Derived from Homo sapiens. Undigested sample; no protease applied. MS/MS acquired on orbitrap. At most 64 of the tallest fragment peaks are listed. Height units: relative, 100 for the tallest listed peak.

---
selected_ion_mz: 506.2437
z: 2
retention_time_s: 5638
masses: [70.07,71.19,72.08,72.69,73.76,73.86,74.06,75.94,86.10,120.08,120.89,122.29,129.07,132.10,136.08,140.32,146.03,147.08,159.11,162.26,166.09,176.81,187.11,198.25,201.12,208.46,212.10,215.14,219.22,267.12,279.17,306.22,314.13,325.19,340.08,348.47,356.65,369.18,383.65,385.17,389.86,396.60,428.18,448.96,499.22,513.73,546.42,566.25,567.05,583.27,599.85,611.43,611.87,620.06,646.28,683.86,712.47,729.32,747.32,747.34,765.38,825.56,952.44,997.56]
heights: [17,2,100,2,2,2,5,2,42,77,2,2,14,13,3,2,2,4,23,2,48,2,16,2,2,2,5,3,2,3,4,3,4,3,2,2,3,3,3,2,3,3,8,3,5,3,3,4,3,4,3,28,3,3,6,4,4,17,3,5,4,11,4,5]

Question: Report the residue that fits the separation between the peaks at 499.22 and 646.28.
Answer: Spacing 147.06 -> phenylalanine (F), residue mass 147.07.

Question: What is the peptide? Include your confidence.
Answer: NPTDAFTVF
Probability correct: 99%

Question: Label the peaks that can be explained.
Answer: 72.08 imm(V), 120.08 imm(F), 166.09 y1, 70.07 imm(P), 729.32 b7-H2O, 428.18 b4, 646.28 b6, 74.06 imm(T), 499.22 b5, 212.10 b2, 747.34 b7, 314.13 internal PTD, 385.17 internal PTDA, 201.12 internal TV

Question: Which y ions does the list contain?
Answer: y1.

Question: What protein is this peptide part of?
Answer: Aminoacylase-1 (ACY1, Q03154), residues 179 to 187.